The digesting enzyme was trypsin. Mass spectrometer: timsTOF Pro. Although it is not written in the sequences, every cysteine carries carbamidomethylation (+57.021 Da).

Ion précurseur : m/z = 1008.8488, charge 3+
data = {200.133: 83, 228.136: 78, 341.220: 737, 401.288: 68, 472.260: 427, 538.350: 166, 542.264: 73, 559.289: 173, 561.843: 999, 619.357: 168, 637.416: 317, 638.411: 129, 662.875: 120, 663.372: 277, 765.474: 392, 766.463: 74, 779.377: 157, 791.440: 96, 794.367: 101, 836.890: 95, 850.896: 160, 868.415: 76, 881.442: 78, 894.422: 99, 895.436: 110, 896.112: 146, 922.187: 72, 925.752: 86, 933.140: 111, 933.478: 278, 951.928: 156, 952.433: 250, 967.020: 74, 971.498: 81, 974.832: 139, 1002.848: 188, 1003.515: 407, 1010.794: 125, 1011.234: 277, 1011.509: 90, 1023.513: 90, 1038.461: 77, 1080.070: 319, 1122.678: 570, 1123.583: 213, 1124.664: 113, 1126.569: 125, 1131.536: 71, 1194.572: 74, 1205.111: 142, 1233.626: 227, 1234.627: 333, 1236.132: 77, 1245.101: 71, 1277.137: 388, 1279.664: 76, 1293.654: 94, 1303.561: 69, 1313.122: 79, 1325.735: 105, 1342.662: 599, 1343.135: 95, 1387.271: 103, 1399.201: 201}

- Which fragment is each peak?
  y3+ +LLR at 401.29, y4+ +H at 538.35, y5+ +V at 637.42, y6+ +Q at 765.47, y9+ +PFL at 1122.68, y9++ at 561.84, y10++ +D at 619.36, y11++ +S at 662.88, y14++ +SGI at 791.44, y17++ +HDV at 967.02, y19++ +PE at 1080.07, y20++ +S at 1123.58, y21++ +Y at 1205.11, y22++ +G at 1233.63, y23++ +S at 1277.14, y24++ +M at 1342.66, y25++ +I at 1399.20, y25+++ at 933.14, b2+ +NL at 228.14, b3+ +I at 341.22, b4+ +M at 472.26, b5+ +S at 559.29, b7+ +GY at 779.38, b15++ at 794.37, b16++ +I at 850.90, b17++ +S at 894.42, b18++ +D at 951.93, b22++ at 1194.57, b5-NH3+ at 542.26, parent-H2O+++ at 1002.85, y25+++ isotope at 933.48, b18++ isotope at 952.43

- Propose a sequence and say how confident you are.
  NLIMSGYSPEHDVSGISDPFLQVHLLR
Certainty: 99%